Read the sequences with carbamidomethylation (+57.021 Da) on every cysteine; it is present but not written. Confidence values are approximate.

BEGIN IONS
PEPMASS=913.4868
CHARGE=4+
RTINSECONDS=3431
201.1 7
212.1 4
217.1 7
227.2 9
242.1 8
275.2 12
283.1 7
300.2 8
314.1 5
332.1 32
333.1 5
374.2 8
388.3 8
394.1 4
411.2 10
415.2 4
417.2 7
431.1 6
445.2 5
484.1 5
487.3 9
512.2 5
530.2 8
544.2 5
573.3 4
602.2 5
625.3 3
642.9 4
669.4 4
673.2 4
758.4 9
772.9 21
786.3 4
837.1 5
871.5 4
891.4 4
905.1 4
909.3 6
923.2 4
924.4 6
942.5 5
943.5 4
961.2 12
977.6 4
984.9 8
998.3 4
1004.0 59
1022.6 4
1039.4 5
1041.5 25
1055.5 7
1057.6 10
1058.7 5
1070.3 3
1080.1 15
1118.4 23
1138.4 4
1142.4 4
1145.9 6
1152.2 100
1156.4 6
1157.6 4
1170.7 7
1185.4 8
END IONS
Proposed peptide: VVTDDIGASYYRPEMPNAKPEFIDALATVVLKK, 98%
Mods: none
Elemental formula: C166H264N40O50S
Explained intensity: 36%
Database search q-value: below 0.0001
Protein: Coproporphyrin III ferrochelatase (cpfC, P32396)
Residues: 275-307
Taxon: Bacillus subtilis
Fragment matches:
y2	275.2
b3	300.2
y3	388.3
b4	415.2
y4	487.3
b5-H2O	512.2
b5	530.2
b6-H2O	625.3
y7	758.4
y14++ or b21-H2O+++	772.9
y8	871.5
y9	942.5
y9 13C	943.5
y25+++	961.2
y18++	977.6
y27+++	1004.0
y28+++	1041.5
y10	1057.6
y10 13C	1058.7
y11	1170.7

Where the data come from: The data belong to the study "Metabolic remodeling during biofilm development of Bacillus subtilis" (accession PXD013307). The sample was obtained from Bacillus subtilis subsp. subtilis NCIB 3610 = ATCC 6051 = DSM 10. The sample: strain: NCIB 3610; material: pellicle biofilm cells; time: 32 h. Digestion enzyme: trypsin. Fragmentation was carried out by HCD. Fragment masses are of low resolution, good to about 0.5 m/z.